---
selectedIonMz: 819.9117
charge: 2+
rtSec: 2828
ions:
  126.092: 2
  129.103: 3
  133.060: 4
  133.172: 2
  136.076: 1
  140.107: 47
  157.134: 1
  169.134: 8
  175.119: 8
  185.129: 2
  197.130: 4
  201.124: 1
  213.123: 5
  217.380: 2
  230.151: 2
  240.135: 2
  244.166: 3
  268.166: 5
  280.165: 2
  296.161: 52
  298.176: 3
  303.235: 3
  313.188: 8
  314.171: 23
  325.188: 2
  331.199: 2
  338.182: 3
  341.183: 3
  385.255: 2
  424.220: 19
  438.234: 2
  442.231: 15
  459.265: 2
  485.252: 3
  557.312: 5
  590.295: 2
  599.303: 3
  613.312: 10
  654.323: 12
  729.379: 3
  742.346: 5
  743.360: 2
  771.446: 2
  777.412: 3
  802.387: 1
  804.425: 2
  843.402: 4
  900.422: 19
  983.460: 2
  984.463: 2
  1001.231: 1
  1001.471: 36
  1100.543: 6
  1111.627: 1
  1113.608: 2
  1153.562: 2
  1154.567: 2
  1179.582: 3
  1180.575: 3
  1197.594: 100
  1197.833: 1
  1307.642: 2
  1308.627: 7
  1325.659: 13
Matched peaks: y1 = 175.119; y2 = 338.182; y3 = 485.252; y5 = 613.312; y6 = 742.346; y7 = 843.402; y8 = 900.422; y9 = 1001.471; y10 = 1100.543; y11 = 1197.594; y11++ = 599.303; y12 = 1325.659; b2 = 314.171; b3 = 442.231; b11 = 1154.567; y9-H2O = 983.460; y11-H2O = 1179.582; y11-NH3 = 1180.575; y11-H2O++ = 590.295; y12-H2O = 1307.642; y12-NH3 = 1308.627; y12-H2O++ = 654.323; b2-H2O = 296.161; b3-H2O = 424.220; int PV-CO = 169.134; int PV = 197.130; int VT = 201.124; int PVT-H2O = 280.165; int PVT = 298.176; int K(prop)Q = 313.188; int QPV = 325.188; imm(Y) = 136.076; y9-H2O isotope = 984.463
Best hit: EK(prop)QPVTGTEGAFYR
Conf.: probable
Other candidates: n/a
Mods: propionylation on K2; Chemical formula: C73H111N19O24; Theoretical neutral mass: 1637.8049 Da; Error: +2.4 ppm; Explained intensity: 77%; Cleavages seen: 11 of 13; Protein match: LIM and cysteine-rich domains protein 1 (LMCD1, Q9NZU5); Location: 140-153; Observed mass: 1637.809 Da; Residues the ladder does not order: E1-K2, G10-A11

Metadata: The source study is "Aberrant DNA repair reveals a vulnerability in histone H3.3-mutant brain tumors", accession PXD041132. Sample organism: Homo sapiens. Recorded for this sample: strain: U2OS; material: cells (histone gel bands from total extract). The protease here was trypsin. Precursors were fragmented using HCD; instrument: Q Exactive HF.